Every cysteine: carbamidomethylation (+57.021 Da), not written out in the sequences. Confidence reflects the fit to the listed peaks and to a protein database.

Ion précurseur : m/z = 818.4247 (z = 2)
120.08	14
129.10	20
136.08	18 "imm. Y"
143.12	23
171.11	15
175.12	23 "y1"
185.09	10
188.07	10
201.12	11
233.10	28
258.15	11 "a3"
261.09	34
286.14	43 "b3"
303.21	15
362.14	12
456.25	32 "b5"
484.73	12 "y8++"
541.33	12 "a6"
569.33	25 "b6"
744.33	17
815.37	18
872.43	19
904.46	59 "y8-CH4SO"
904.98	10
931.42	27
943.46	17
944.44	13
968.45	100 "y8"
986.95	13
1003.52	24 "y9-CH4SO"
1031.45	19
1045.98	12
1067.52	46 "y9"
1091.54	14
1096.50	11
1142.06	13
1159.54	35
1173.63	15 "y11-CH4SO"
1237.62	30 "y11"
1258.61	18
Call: ADVLGIVPEM(ox)VSYAR
Confidence: 0.90
Other candidates: none found
Molecular formula: C72H118N18O23S
Explained intensity: 50%
Bond coverage: 6 of 14
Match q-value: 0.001
Stretches of unproven order: A1-V3, P8-A14

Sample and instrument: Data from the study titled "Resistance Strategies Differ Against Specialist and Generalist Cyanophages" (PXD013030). Sample details: organism: Synechococcus; treatment: cyanophage infection. The protease here was trypsin. Tandem mass spectra were obtained on Q Exactive by means of HCD fragmentation.